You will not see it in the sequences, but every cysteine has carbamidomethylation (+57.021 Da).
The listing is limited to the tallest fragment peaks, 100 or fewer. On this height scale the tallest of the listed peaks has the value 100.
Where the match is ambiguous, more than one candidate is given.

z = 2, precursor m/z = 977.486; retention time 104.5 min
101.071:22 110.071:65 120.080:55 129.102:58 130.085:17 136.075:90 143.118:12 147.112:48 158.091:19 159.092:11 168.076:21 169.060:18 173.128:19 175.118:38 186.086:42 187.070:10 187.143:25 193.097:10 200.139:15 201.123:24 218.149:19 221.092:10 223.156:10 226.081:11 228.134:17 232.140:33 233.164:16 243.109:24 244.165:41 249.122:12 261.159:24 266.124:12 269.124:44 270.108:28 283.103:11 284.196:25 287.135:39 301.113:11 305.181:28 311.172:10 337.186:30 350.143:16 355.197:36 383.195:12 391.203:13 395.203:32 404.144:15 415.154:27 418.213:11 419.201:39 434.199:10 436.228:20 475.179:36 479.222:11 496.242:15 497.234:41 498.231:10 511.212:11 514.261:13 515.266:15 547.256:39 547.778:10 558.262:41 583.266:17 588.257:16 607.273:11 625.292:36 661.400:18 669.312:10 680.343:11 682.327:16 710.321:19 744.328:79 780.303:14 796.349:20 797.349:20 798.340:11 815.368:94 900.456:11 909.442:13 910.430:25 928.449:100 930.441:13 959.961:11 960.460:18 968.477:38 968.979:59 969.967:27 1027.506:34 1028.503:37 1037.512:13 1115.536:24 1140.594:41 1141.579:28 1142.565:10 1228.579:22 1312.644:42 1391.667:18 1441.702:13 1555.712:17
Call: QGTLNQGDLVLAGEYYGR (0.99)
Molecular formula: C85H132N24O29
Precursor neutral mass: 1952.957 Da
Identified fragments:
- a1+, 101.071
- imm Y, 136.075
- a2+, 158.091
- b2-H2O+, 168.076
- b2-NH3+, 169.060
- y1+, 175.118
- b2+, 186.086
- int. GE, 187.070
- int. YG-CO, 193.097
- int. LN-CO, 200.139
- int. YG, 221.092
- int. LN, 228.134
- y2+, 232.140
- int. NQ, 243.109
- b3-H2O+, 269.124
- b3-NH3+, 270.108
- int. VLA, 284.196
- b3+, 287.135
- int. QGD, 301.113
- b4-NH3+, 383.195
- y3+, 395.203
- int. NQGD, 415.154
- b5-H2O+, 496.242
- b5-NH3+, 497.234
- b5+, 514.261
- y4+, 558.262
- b6-NH3+, 625.292
- y6+, 744.328
- b8-H2O+, 796.349
- b8-NH3+, 797.349
- y7-NH3+, 798.340
- y7+, 815.368
- b9-H2O+, 909.442
- b9-NH3+, 910.430
- y8+, 928.449
- precursor-H2O++, 968.477
- precursor-NH3++, 968.979
- y9+, 1027.506
- y9+ iso1, 1028.503
- y10+, 1140.594
- y12+, 1312.644

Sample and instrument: The peptides come from proteins digested with trypsin. Measured on Q Exactive (HCD).